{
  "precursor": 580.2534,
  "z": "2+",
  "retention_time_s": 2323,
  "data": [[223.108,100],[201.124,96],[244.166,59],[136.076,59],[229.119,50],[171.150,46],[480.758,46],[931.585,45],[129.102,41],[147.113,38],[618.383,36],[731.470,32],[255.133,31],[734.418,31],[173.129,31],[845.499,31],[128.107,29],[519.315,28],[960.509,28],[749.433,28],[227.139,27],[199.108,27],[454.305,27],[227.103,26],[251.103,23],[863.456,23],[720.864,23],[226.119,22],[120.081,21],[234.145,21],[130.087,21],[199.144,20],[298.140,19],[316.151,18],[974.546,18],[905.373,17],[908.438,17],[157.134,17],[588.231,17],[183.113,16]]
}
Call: (+26.02)-IDYGEYMDK [35%]
Precursor neutral mass: 1158.492 Da
Peak assignments:
y(1)-H2O: 129.102
y(1)-NH3: 130.087
Imm-Y: 136.076
y(1): 147.113
a(2): 227.139
b(2): 255.133
y(7): 905.373

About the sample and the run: The specimen is from Homo sapiens. Recorded for this sample: strain: HEK293T; material: cells; treatment: bait: NME4. Enzyme: trypsin. Run on Q Exactive HF, fragmented with HCD.